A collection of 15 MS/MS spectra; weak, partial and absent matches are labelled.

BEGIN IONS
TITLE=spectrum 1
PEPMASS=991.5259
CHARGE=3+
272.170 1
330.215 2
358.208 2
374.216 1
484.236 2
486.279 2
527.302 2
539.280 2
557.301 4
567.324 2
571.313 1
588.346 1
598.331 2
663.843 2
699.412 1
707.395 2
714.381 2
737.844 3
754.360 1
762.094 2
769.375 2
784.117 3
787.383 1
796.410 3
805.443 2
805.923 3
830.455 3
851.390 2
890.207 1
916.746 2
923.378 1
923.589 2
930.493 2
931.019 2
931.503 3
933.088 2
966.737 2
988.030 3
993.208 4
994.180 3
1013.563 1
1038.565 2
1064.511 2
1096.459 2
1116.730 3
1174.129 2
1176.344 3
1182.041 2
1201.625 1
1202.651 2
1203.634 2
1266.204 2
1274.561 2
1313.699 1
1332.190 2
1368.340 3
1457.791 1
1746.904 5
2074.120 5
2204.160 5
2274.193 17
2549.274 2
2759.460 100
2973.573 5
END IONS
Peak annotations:
mz,ion
830.455,y15^2+
1746.904,y16 +S
930.493,y17^2+ +L
2074.120,y19 +TI
2274.193,y21 +AE
1201.625,y22^2+ +Q
2549.274,y23 +F
2759.460,y25 +PL
571.313,b5
1313.699,b12
Peptide: NVPLFQAETILSAPEIVLHPNANEIDK
Chance of being right: 90%
Mods: none
Cleavages seen: 8 of 26

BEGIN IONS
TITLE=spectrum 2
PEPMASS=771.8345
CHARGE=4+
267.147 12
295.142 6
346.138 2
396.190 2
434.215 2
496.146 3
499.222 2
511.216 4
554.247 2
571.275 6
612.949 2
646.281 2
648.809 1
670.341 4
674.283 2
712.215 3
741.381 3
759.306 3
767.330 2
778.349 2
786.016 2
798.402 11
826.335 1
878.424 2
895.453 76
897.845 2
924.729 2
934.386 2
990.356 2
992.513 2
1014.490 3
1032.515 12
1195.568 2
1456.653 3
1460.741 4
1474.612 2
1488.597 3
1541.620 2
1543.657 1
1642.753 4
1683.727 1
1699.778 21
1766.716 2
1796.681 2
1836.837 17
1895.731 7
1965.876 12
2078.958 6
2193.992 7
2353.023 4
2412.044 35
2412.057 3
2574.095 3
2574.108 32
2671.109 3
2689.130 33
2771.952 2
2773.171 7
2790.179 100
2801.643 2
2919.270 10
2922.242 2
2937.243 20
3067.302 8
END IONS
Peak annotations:
mz,ion
434.215,y3 +C[+57.0215]VR
571.275,y4 +H
670.341,y5 +V
741.381,y6 +A
798.402,y7 +G
895.453,y8 +P
1032.515,y9 +H
1195.568,y10 +Y
648.809,y11^2+ +T
1456.653,y12 +C[+57.0215]
1642.753,y14 +SV
1699.778,y15 +G
1836.837,y16 +H
612.949,y16^3+
1965.876,y17 +E
2078.958,y18 +I
2193.992,y19 +D
2574.108,y22 +YGC[+57.0215]
2689.130,y23 +D
2790.179,y24 +T
2937.243,y25 +F
295.142,b2 +FF
396.190,b3 +T
511.216,b4 +D
674.283,b5 +Y
554.247,y4-17
878.424,y8-17
2671.109,y23-18
2773.171,y24-17
267.147,a2
646.281,a5
767.330,prec-18^4+
496.146,internal-DYGC[+57.0215]
Peptide: FFTDYGC[+57.0215]DIEHGSVC[+57.0215]TYHPGAVHC[+57.0215]VR
Chance of being right: 99%
Mods: carbamidomethylation on C7, carbamidomethylation on C15 and carbamidomethylation on C24
Cleavages seen: 21 of 25

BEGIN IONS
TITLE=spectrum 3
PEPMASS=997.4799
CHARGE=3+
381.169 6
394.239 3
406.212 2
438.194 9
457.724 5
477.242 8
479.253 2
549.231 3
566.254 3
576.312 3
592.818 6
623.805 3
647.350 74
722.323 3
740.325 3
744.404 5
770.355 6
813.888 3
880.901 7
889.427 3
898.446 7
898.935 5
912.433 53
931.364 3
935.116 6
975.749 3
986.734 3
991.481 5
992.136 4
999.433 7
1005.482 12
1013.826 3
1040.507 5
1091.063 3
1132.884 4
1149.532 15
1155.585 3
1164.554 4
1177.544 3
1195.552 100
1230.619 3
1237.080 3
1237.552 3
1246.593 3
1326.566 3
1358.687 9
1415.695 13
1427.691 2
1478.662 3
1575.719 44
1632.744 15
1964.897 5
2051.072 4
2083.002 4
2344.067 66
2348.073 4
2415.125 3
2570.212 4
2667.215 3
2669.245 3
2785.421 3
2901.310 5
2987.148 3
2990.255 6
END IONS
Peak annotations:
mz,ion
912.433,y10
1195.552,y13 +PGE
1478.662,y16 +PGE
1575.719,y17 +P
1632.744,y18 +G
880.901,y19^2+ +Q
1964.897,y21 +GF
2344.067,y25
2415.125,y26 +A
576.312,b7
647.350,b8 +A
744.404,b9 +P
1230.619,b14
1358.687,b15 +Q
1415.695,b16 +G
1177.544,y13-18
991.481,prec-18^3+
438.194,internal-PGEPG
477.242,internal-PGPPGA
Peptide: GLPGPPGAPGPQGFQGPPGEPGEPGGSGPMGPR
Chance of being right: 90%
Mods: none
Cleavages seen: 10 of 32

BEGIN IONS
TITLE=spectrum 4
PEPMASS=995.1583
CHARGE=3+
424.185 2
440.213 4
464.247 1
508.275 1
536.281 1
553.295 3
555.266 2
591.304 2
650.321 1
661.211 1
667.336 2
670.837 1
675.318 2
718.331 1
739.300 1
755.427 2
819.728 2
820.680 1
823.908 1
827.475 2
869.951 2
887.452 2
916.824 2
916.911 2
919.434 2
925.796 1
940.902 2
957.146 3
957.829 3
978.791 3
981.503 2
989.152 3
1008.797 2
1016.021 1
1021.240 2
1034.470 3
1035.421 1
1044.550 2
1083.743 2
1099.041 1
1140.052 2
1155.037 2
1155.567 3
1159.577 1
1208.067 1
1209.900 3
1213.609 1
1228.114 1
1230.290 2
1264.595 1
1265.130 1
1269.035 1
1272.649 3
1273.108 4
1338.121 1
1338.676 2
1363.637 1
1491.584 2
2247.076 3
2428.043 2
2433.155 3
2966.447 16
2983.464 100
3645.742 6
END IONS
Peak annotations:
mz,ion
675.318,y6
1034.470,y9 +PFD
440.213,b4
553.295,b5 +L
667.336,b6 +N
650.321,b6-17
989.152,prec-18^3+
Peptide: NPDLLNAC[+57.0215]NGLRPEISGKPFDPDSQTK
Chance of being right: 60%

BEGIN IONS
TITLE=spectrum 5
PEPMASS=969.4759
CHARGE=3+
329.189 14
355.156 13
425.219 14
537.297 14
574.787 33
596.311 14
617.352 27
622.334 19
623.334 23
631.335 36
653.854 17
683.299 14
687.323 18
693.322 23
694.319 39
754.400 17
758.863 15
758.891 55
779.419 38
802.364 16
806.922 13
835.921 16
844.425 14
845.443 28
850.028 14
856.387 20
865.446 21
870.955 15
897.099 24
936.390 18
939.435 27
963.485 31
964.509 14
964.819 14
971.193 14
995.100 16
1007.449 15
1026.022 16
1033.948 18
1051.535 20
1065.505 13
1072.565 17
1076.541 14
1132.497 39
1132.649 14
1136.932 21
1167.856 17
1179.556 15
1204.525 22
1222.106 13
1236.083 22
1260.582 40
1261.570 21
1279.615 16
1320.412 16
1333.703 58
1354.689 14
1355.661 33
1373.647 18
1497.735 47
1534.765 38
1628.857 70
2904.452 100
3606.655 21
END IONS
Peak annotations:
mz,ion
693.322,y6
856.387,y7 +Y
1132.497,y9 +FE
1373.647,y12 +IGA
687.323,y12^2+
574.787,b11^2+
631.335,b12^2+ +L
1026.022,b20^2+
622.334,b12-18^2+
1628.857,b16-18
Peptide: QAPVRPEQGQGLANSIGAFEYVEC[+57.0215]SAK
Chance of being right: 90%
Mods: carbamidomethylation on C24
Cleavages seen: 6 of 26

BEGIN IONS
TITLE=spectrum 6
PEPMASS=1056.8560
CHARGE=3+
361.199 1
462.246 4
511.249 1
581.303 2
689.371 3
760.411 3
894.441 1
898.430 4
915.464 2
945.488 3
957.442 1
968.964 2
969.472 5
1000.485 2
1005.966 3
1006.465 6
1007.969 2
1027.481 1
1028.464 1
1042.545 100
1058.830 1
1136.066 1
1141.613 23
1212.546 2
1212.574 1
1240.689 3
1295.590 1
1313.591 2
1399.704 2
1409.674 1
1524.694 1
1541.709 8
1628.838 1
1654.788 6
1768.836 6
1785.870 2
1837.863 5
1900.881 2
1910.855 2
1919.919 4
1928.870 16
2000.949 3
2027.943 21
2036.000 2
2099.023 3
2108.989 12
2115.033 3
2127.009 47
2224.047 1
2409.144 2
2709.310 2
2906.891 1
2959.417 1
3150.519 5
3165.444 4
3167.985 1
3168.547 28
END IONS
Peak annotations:
mz,ion
361.199,y2 +WR
462.246,y3 +T
689.371,y5 +QV
760.411,y6 +A
945.488,y8 +GQ
1042.545,y9 +P
1141.613,y10 +V
1240.689,y11 +V
1136.066,y20^2+
898.430,b9
1027.481,b10 +E
1212.546,b12 +GQ
1313.591,b13 +T
1541.709,b15 +LD
1654.788,b16 +L
1768.836,b17 +N
1928.870,b18 +C[+57.0215]
2027.943,b19 +V
2127.009,b20 +V
2224.047,b21 +P
2409.144,b23 +GQ
1295.590,b13-18
1409.674,b14-17
1524.694,b15-17
1910.855,b18-18
1005.966,b19-17^2+
2108.989,b20-18
1900.881,a18
2099.023,a20
3168.547,prec
581.303,internal-PGQAQV
1006.465,b19-17^2+ iso1
Peptide: IESSSSHVAEGQTLDLNC[+57.0215]VVPGQAQVTWR
Chance of being right: 99%
Mods: carbamidomethylation on C18
Cleavages seen: 15 of 28

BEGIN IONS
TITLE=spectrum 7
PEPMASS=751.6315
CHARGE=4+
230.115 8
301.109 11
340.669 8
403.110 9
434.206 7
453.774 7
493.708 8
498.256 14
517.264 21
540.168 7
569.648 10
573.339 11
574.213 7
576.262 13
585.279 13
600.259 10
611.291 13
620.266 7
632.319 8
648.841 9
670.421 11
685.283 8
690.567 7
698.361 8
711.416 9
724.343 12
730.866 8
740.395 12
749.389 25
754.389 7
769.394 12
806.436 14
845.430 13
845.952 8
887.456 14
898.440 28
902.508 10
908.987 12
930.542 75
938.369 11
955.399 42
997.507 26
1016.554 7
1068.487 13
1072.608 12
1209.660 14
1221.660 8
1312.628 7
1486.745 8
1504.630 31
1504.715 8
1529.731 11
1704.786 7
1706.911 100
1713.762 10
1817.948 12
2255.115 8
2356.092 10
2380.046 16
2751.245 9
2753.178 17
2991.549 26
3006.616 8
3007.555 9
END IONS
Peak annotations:
mz,ion
769.394,y7
898.440,y8 +E
997.507,y9 +V
1209.660,y11 +LV
698.361,y13^2+ +GE
1706.911,y16 +PLT
569.648,y16^3+
724.343,b7
955.399,b9 +C[+57.0215]A
1068.487,b10 +I
585.279,b11^2+ +T
845.430,y16-17^2+
1817.948,y17-17
908.987,y17-18^2+
1016.554,y19-17^2+
938.369,b9-17
576.262,b11-18^2+
498.256,internal-PLTGE
Peptide: GHLNSTNC[+57.0215]AITQPLTGELVVEHSDAAIR
Chance of being right: 90%
Mods: carbamidomethylation on C8
Cleavages seen: 10 of 27

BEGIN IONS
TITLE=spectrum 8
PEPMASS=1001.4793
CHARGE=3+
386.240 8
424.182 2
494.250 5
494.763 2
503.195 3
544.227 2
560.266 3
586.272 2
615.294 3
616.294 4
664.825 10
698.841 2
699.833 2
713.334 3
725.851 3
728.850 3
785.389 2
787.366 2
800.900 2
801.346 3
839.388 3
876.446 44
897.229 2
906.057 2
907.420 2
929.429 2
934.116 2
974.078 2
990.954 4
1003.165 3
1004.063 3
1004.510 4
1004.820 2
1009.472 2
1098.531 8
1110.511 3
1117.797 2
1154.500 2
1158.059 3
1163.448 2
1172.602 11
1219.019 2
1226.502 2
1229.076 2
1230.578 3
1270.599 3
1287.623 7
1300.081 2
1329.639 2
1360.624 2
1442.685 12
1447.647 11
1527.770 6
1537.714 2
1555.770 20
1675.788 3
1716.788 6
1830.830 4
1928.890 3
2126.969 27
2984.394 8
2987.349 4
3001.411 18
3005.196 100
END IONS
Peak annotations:
mz,ion
386.240,y4
876.446,y8
1004.510,y9 +Q
1172.602,y11 +PA
1287.623,y12 +D
1447.647,y13 +C[+57.0215]
785.389,b7
1098.531,b10 +ANQ
615.294,b11^2+ +M
664.825,b12^2+ +V
1442.685,b13 +N
1555.770,b14 +I
1830.830,b16 +C[+57.0215]D
2126.969,b19 +PAQ
1270.599,y12-17
713.334,b13-17^2+
990.954,b18-18^2+
1300.081,b23-18^2+
1527.770,a14
503.195,internal-NIC[+57.0215]D
Peptide: SFQALHTANQMVNIC[+57.0215]DPAQPETYPAAK
Chance of being right: 90%
Mods: carbamidomethylation on C15
Cleavages seen: 11 of 26

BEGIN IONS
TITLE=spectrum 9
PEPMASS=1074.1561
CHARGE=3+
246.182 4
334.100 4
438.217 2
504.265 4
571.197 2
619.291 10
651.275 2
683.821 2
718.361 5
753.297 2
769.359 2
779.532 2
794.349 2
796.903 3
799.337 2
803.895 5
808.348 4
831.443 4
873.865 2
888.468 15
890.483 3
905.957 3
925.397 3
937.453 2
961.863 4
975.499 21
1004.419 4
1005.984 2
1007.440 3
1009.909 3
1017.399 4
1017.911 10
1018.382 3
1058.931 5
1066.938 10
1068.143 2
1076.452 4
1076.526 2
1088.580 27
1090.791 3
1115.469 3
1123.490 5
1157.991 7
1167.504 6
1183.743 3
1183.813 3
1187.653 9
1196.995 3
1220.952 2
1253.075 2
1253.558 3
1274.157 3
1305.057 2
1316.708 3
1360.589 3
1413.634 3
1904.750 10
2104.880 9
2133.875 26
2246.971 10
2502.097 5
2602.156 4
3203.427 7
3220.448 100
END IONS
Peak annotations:
mz,ion
246.182,y2 +VK
504.265,y4 +EE
619.291,y5 +D
718.361,y6 +V
831.443,y7 +L
888.468,y8 +G
975.499,y9 +S
1088.580,y10 +L
1187.653,y11 +V
803.895,y14^2+ +MC[+57.0215]Q
1017.399,b17^2+
1066.938,b18^2+ +V
1123.490,b19^2+ +L
2602.156,b23
1157.991,b20-18^2+
1068.143,prec-18^3+
3220.448,prec
Peptide: ISMDC[+57.0215]PEHLESIDSMC[+57.0215]QVLSGLVDEEVK
Chance of being right: 90%
Mods: carbamidomethylation on C5 and carbamidomethylation on C16
Cleavages seen: 10 of 27

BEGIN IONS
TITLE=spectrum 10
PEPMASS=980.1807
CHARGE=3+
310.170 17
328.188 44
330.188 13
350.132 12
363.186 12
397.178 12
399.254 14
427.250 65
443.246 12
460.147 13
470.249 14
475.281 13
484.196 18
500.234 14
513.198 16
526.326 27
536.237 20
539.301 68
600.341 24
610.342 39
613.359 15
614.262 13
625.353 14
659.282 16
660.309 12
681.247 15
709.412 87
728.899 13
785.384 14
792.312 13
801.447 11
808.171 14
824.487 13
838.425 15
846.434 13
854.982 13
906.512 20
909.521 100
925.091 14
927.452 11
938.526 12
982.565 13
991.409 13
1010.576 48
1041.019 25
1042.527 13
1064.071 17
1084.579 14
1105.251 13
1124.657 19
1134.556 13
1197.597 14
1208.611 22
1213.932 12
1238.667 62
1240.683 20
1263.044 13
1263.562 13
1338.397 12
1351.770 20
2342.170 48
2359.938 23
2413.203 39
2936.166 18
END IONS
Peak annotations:
mz,ion
539.301,y5
610.342,y6 +A
709.412,y7 +V
909.521,y9 +SL
1010.576,y10 +T
1238.667,y12 +DI
1351.770,y13 +I
2342.170,y21
2413.203,y22 +A
328.188,b3 +EVV
427.250,b4 +V
526.326,b5 +V
310.170,b3-18
513.198,internal-M[+15.9949]TYT
Peptide: EVVVVATDYM[+15.9949]TYTVIDITSLVAGAVHR
Chance of being right: 90%
Mods: oxidation on M10
Cleavages seen: 11 of 26

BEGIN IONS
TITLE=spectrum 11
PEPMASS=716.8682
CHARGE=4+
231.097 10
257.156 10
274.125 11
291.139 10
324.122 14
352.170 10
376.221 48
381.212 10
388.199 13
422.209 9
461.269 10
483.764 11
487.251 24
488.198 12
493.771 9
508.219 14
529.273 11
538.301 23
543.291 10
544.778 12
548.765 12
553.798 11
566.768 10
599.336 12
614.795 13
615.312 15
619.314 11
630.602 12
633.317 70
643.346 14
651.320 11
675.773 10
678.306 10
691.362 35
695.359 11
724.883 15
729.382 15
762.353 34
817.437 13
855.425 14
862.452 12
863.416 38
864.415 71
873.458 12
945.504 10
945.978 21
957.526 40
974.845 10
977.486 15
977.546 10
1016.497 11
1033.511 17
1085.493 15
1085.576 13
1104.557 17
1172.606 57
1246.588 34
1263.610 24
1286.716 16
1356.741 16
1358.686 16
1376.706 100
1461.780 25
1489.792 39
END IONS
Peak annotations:
mz,ion
376.221,y3 +TQK
633.317,y5 +EQ
762.353,y6 +E
863.416,y7 +T
1033.511,y9 +GL
1104.557,y10 +A
691.362,b6
1263.610,b11
1376.706,b12 +L
1489.792,b13 +I
487.251,y4-17
615.312,y5-18
1016.497,y9-17
461.269,b4-18
1085.576,b10-18
543.291,b10-18^2+
1246.588,b11-17
1358.686,b12-18
231.097,internal-TE
274.125,internal-LC[+57.0215]
488.198,internal-TEEQ
Peptide: VNKHPDPTTLC[+57.0215]LIAAEAGLTEEQTQK
Chance of being right: 90%
Mods: carbamidomethylation on C11
Cleavages seen: 10 of 25

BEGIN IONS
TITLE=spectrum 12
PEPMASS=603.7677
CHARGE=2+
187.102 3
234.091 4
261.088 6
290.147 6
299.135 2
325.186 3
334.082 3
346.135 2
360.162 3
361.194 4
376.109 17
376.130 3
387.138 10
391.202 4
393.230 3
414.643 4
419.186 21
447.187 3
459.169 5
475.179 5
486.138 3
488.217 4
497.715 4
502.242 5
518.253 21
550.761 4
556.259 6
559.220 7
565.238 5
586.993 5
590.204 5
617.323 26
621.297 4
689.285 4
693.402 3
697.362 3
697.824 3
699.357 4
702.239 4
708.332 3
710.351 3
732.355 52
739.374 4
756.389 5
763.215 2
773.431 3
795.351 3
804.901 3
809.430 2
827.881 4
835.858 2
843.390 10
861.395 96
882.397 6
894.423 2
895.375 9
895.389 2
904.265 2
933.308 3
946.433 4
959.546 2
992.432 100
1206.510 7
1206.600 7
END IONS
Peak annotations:
mz,ion
290.147,y2 +DR
419.186,y3 +E
518.253,y4 +V
617.323,y5 +V
732.355,y6 +D
861.395,y7 +E
992.432,y8 +M
475.179,b4
590.204,b5 +D
689.285,b6 +V
843.390,y7-18
488.217,y8-17^2+
447.187,a4
261.088,internal-ME
Peptide: DVMEDVVEDR
Chance of being right: 99%
Mods: none
Cleavages seen: 7 of 9

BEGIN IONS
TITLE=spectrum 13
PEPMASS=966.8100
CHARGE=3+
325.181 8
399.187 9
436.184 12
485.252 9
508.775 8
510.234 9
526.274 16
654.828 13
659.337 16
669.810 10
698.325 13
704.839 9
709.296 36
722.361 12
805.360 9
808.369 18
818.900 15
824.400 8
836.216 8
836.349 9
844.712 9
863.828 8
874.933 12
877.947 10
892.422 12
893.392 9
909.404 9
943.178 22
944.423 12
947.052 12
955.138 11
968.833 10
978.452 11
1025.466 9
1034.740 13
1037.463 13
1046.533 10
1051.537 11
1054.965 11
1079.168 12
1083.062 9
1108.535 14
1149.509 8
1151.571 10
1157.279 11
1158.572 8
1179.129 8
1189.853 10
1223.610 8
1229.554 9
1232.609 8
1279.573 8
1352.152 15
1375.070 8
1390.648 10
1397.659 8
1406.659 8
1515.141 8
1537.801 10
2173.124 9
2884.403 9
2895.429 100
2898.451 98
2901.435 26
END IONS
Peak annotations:
mz,ion
436.184,y3 +EC[+57.0215]K
709.296,y5 +C[+57.0215]I
808.369,y6 +V
909.404,y7 +T
1037.463,y8 +Q
1406.659,y11 +QQI
818.900,y13^2+ +MV
1051.537,b9
526.274,b9^2+
1108.535,b10 +G
874.933,b16^2+
510.234,y8-18^2+
2173.124,b20-17
1223.610,b22-17^2+
Peptide: GM[+15.9949]QVHIQQIGPGMVQQIQTVC[+57.0215]IEC[+57.0215]K
Chance of being right: 90%
Mods: oxidation on M2, carbamidomethylation on C21 and carbamidomethylation on C24
Cleavages seen: 10 of 24

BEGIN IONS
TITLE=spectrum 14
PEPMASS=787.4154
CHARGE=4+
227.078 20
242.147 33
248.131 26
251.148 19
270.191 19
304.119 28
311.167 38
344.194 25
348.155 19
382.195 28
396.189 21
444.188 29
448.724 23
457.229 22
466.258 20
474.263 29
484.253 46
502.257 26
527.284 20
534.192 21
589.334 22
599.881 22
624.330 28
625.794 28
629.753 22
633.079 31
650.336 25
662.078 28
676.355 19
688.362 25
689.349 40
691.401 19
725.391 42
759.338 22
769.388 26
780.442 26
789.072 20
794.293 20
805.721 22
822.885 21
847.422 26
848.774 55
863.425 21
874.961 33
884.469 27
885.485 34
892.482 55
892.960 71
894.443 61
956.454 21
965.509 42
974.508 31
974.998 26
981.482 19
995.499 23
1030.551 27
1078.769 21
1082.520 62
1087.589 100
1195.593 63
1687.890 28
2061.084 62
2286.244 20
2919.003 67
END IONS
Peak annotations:
mz,ion
474.263,y4
894.443,y8
995.499,y9 +T
1082.520,y10 +S
1195.593,y11 +L
892.482,y16^2+
1030.551,y18^2+ +IY
2286.244,y20 +LL
242.147,b2 +LQ
270.191,y2-18
650.336,y6-18
965.509,y17-17^2+
311.167,b3-18
956.454,b9-18
Peptide: LQSAFGPC[+57.0215]LLIYPQLHLLSTPEGHGEIR
Chance of being right: 90%
Mods: carbamidomethylation on C8
Cleavages seen: 9 of 27

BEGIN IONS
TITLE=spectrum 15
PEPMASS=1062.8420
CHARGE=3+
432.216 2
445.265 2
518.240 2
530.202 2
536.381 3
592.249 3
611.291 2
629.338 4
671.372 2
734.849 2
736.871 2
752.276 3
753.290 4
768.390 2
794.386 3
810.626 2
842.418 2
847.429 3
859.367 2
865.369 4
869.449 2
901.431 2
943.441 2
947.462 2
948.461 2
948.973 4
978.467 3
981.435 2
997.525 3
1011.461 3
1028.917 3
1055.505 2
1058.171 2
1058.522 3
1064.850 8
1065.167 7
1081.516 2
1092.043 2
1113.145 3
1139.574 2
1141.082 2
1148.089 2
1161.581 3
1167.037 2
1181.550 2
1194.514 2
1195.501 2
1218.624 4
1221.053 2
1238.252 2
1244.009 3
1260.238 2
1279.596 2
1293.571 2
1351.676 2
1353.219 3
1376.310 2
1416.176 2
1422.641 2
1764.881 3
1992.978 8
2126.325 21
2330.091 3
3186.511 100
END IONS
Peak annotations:
mz,ion
432.216,y3 +QER
592.249,y4 +C[+57.0215]
752.276,y5 +C[+57.0215]
865.369,y6 +L
978.467,y7 +I
1194.514,y9 +DT
1293.571,y10 +V
1422.641,y11 +E
1279.596,y21^2+
629.338,b6
1081.516,b10
847.429,b15^2+
1764.881,b16 +A
947.462,b17^2+ +E
1992.978,b18 +V
1161.581,b21^2+ +DTI
3186.511,prec
Peptide: MGIDLVHDEAEKELLAEVDTILC[+57.0215]C[+57.0215]QER
Chance of being right: 90%
Mods: carbamidomethylation on C23 and carbamidomethylation on C24
Cleavages seen: 11 of 26

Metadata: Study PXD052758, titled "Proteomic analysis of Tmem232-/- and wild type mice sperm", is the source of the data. Organism of origin: Mus musculus. The protease here was trypsin. The experiment used timsTOF Pro as its mass spectrometer. The software merged each recognised isotope cluster into one peak at charge 1.